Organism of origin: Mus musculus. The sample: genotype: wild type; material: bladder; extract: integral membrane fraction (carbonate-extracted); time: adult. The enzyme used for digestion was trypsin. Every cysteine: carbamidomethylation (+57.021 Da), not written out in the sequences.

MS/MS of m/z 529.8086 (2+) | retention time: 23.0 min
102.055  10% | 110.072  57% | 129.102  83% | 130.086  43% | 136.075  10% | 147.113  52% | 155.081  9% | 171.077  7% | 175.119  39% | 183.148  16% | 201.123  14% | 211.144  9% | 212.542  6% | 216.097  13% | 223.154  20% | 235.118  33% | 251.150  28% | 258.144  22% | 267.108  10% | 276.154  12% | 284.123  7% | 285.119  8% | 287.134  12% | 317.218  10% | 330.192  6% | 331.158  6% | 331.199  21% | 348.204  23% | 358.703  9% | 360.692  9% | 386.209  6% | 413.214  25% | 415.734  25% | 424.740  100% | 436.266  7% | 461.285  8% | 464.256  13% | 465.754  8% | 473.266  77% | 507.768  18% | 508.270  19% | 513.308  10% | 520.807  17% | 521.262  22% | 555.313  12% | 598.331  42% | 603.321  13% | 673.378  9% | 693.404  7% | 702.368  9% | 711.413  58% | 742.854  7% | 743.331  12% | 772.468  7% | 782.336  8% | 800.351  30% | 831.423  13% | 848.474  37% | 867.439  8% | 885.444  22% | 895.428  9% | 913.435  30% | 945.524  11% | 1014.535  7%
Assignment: LPHLGKHEK
ID confidence: 0.99
Molecular formula: C48H79N15O12 | Monoisotopic mass: 1057.6033 Da | Precursor mass error: -0.6 ppm | Share of listed intensity explained: 65% | Bonds covered: 7 of 8 | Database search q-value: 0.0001 | Protein: Creatine kinase B-type (Ckb, Q04447) | Organism: Mus musculus | Neutral mass: 1057.603 Da | Residues the ladder does not order: G5-K6
Peak assignments: {"immonium E": 102.055, "immonium H": 110.072, "y1-H2O": 129.102, "y1-NH3": 130.086, "y1": 147.113, "a2": 183.148, "b2": 211.144, "internal HL-CO": 223.154, "internal PH": 235.118, "internal HL": 251.150, "y2-H2O": 258.144, "internal HE": 267.108, "y2": 276.154, "b3-H2O": 330.192, "b3": 348.204, "y3": 413.214, "y7-H2O^2": 415.734, "y7^2": 424.740, "internal HLGK": 436.266, "b4": 461.285, "y8-H2O^2": 464.256, "y8^2": 473.266, "p-H2O^2": 520.807, "y5": 598.331, "y6-H2O": 693.404, "y6": 711.413, "y7": 848.474, "y8": 945.524}